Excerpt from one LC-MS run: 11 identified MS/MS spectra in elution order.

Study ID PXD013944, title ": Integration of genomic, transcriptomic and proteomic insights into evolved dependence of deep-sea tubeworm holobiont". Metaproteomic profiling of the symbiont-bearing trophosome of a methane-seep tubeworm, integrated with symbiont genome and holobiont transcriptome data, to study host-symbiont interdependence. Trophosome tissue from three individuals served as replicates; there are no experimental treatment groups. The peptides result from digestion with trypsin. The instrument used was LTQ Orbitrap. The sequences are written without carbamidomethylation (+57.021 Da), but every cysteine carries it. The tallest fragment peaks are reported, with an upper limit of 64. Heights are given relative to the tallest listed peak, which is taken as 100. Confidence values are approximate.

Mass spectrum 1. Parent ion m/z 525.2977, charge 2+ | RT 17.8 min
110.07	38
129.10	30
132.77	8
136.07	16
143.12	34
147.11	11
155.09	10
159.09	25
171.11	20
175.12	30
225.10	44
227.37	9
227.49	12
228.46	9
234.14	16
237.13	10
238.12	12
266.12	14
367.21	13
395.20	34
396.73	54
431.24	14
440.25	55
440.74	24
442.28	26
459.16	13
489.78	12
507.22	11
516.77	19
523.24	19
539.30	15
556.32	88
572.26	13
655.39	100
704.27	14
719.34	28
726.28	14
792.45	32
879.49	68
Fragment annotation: 175.12: y1+ +R; 442.28: y4+ +GPL; 556.32: y5+ +N; 655.39: y6+ +V; 792.45: y7+ +H; 396.73: y7++; 879.49: y8+ +S; 440.25: y8++; 489.78: y9++ +V; 171.11: b2+ +AV; 395.20: b4+ +SH; 539.30: y5-NH3+; 431.24: y8-H2O++; 143.12: a2+; 367.21: a4+; 225.10: int SH; 237.13: int HV; 110.07: imm(H)
Suggested sequence: AVSHVNGPLR - 99%

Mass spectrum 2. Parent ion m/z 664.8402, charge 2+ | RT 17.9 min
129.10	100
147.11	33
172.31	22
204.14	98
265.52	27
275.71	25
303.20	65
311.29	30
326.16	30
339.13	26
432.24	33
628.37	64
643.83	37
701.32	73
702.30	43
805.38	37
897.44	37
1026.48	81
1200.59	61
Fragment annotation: 147.11: y1+ +K; 204.14: y2+ +G; 303.20: y3+ +V; 432.24: y4+ +E; 628.37: y6+ +PV; 1200.59: y11+; 701.32: b6+; 897.44: b8+ +PV; 1026.48: b9+ +E; 129.10: y1-H2O+
Suggested sequence: KAENEEPVEVGK - 99%

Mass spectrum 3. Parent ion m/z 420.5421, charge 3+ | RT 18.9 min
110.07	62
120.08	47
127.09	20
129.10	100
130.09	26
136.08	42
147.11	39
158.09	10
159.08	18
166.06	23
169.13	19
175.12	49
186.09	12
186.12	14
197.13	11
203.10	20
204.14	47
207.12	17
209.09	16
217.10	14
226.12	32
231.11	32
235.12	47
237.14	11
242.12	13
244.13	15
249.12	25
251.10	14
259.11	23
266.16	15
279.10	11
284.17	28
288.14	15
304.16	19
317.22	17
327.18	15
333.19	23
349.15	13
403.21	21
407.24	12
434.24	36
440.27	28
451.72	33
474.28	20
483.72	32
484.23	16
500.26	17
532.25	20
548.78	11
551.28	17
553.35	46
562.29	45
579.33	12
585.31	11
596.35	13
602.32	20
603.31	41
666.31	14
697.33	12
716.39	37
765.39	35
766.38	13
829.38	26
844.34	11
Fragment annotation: 147.11: y1+ +K; 204.14: y2+ +G; 317.22: y3+ +I; 551.28: y5+ +SM[+15.9949]; 666.31: y6+ +D; 829.38: y7+ +Y; 483.72: y8++ +H; 532.25: y9++ +P; 197.13: b2+ +VP; 129.10: y1-H2O+; 130.09: y1-NH3+; 186.12: y2-H2O+; 602.32: y6-CH4SO+; 451.72: y8-CH4SO++; 207.12: b4-H2O++; 169.13: a2+; 110.07: imm(H); 136.08: imm(Y)
Suggested sequence: VPPHYDSM[+15.9949]IGK - 99%

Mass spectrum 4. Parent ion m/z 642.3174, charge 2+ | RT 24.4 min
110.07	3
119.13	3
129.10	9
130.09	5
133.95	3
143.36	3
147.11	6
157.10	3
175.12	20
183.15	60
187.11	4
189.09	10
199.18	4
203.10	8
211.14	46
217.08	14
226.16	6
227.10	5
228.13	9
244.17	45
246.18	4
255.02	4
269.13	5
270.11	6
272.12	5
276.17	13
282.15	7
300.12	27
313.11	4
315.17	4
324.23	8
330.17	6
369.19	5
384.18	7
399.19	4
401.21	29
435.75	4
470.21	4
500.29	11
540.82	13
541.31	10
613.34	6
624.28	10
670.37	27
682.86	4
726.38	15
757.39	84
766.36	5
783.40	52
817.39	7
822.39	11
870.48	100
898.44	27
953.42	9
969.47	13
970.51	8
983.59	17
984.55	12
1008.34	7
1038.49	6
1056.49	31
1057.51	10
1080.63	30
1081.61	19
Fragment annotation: 175.12: y1+ +R; 401.21: y3+ +PE; 500.29: y4+ +V; 726.38: y6+ +PE; 783.40: y7+ +G; 898.44: y8+ +D; 969.47: y9+ +A; 1056.49: y10+ +S; 228.13: b3+ +GAV; 315.17: b4+ +S; 384.18: y3-NH3+; 766.36: y7-NH3+; 1038.49: y10-H2O+; 270.11: int DGP
Suggested sequence: GAVSADGPEVPER - 99%

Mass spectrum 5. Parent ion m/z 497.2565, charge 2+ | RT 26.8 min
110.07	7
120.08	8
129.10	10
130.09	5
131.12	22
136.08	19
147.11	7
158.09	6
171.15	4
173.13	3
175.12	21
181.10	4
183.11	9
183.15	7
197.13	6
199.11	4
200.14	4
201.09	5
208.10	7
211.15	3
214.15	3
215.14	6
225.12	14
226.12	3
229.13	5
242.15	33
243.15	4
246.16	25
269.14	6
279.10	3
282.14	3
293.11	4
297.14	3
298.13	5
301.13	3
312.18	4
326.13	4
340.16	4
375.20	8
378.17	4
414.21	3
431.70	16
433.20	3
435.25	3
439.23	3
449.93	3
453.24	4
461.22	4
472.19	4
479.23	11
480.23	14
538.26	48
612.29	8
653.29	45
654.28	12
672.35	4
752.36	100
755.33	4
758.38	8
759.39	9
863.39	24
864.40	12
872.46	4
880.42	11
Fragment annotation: 175.12: y1+ +R; 246.16: y2+ +A; 375.20: y3+ +E; 538.26: y4+ +Y; 653.29: y5+ +D; 752.36: y6+ +V; 880.42: y7+ +Q; 242.15: b2+ +LQ; 158.09: y1-NH3+; 229.13: y2-NH3+; 863.39: y7-NH3+; 431.70: y7-H2O++; 225.12: b2-NH3+; 214.15: a2+; 201.09: int EA; 279.10: int DY; 136.08: imm(Y)
Suggested sequence: LQVDYEAR - 99%

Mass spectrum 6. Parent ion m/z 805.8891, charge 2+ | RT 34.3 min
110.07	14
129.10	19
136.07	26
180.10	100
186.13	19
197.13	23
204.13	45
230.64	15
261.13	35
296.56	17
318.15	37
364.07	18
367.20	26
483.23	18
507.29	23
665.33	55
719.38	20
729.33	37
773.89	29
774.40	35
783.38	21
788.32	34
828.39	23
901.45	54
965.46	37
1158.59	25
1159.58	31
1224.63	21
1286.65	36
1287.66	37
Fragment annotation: 204.13: y2+ +GK; 367.20: y3+ +Y; 729.33: y7+; 828.39: y8+ +V; 965.46: y9+ +H; 483.23: y9++; 261.13: b2+ +LM[+15.9949]; 318.15: b3+ +G; 783.38: b8+; 129.10: y1-H2O+; 186.13: y2-H2O+; 901.45: y9-CH4SO+; 1158.59: y12-CH4SO+; 1286.65: y14-CH4SO+; 197.13: b2-CH4SO+; 773.89: parent-CH4SO++; 110.07: imm(H); 136.07: imm(Y)
Suggested sequence: LM[+15.9949]GASGIHVGTM[+15.9949]GYGK - 90%

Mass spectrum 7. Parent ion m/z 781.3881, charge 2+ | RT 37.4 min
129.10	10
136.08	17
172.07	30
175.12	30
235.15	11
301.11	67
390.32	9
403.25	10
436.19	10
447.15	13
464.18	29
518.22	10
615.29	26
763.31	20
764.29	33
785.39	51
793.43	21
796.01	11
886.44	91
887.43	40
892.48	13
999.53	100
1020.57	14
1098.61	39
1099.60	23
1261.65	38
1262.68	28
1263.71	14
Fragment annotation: 175.12: y1+ +R; 615.29: y5+; 785.39: y7+ +GL; 886.44: y8+ +T; 999.53: y9+ +L; 1261.65: y11+ +YV; 172.07: b2+ +NG; 301.11: b3+ +E; 464.18: b4+ +Y; 447.15: b4-NH3+; 136.08: imm(Y)
Suggested sequence: NGEYVLTGLSHTDR - 99%

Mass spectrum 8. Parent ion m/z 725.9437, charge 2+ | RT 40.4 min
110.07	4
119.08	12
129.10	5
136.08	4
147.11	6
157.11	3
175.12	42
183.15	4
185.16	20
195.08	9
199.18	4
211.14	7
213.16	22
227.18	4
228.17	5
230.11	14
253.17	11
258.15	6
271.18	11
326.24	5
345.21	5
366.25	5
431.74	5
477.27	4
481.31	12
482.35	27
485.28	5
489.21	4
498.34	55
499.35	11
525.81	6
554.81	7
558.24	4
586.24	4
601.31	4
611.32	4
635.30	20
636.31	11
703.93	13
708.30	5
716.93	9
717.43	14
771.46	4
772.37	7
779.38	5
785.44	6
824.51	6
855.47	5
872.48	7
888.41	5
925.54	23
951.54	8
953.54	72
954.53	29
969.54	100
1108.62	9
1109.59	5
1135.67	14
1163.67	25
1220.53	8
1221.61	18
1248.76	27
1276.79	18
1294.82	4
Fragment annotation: 175.12: y1+ +R; 498.34: y4+ +PLI; 785.44: y7+ +GTE; 872.48: y8+ +S; 969.54: y9+ +P; 213.16: b2+ +VL; 326.24: b3+ +L; 482.35: b4+ +R; 824.51: b8+; 953.54: b9+ +E; 477.27: b9++; 525.81: b10++ +P; 1163.67: b11+ +L; 1276.79: b12+ +I; 157.11: y1-H2O+; 271.18: y2-NH3+; 481.31: y4-NH3+; 855.47: y8-NH3+; 951.54: y9-H2O+; 1108.62: y10-NH3+; 554.81: y10-NH3++; 185.16: a2+; 716.93: parent-H2O++; 717.43: parent-NH3++; 183.15: int PL-CO; 199.18: int LL-CO; 211.14: int PL; 227.18: int LL
Suggested sequence: VLLRPSGTEPLIR - 99%

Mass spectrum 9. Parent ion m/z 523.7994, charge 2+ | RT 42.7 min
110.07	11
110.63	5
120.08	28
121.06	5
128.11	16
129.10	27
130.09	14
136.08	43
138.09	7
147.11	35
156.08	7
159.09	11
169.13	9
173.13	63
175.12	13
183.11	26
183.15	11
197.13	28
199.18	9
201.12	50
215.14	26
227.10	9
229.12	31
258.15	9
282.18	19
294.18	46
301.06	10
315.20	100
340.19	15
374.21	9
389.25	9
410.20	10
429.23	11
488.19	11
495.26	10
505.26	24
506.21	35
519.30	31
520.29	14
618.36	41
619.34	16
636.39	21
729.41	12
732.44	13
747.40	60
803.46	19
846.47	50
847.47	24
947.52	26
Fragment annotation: 147.11: y1+ +K; 315.20: y3+ +PA; 519.30: y5+ +GF; 618.36: y6+ +V; 747.40: y7+ +E; 374.21: y7++; 846.47: y8+ +V; 947.52: y9+ +T; 201.12: b2+ +VT; 429.23: b4+ +VE; 129.10: y1-H2O+; 130.09: y1-NH3+; 183.11: b2-H2O+; 282.18: b3-H2O+; 173.13: a2+; 229.12: int VE; 120.08: imm(F)
Suggested sequence: VTVEVGFPAK - 99%

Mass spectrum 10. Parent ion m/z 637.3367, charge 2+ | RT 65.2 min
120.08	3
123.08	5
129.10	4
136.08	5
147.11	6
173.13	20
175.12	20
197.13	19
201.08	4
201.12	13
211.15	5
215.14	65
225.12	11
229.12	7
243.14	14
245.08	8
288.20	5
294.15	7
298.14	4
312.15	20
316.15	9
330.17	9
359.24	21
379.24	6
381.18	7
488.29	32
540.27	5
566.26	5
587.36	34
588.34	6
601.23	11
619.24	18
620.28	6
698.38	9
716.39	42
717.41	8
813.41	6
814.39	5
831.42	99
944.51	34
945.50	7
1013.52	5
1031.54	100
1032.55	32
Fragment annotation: 175.12: y1+ +R; 288.20: y2+ +I; 488.29: y4+ +AE; 587.36: y5+ +V; 716.39: y6+ +E; 831.42: y7+ +D; 944.51: y8+ +L; 1031.54: y9+ +S; 243.14: b2+ +EL; 330.17: b3+ +S; 698.38: y6-H2O+; 813.41: y7-H2O+; 814.39: y7-NH3+; 1013.52: y9-H2O+; 225.12: b2-H2O+; 312.15: b3-H2O+; 540.27: b5-H2O+; 215.14: a2+; 173.13: int LS-CO; 201.12: int LS; 229.12: int LD; 245.08: int DE; 298.14: int SLD-H2O; 316.15: int SLD
Suggested sequence: ELSLDEVAEIR - 99%

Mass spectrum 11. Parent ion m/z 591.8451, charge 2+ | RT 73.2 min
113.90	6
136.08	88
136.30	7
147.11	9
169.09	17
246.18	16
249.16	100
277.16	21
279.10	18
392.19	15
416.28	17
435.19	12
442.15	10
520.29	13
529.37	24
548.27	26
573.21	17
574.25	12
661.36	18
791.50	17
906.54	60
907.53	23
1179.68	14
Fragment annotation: 147.11: y1+ +K; 246.18: y2+ +V; 416.28: y4+ +GI; 529.37: y5+ +L; 791.50: y7+ +YV; 906.54: y8+ +D; 277.16: b2+ +YI; 392.19: b3+ +D; 249.16: a2+; 279.10: int DY; 136.08: imm(Y)
Suggested sequence: YIDYVLGIVK - 99%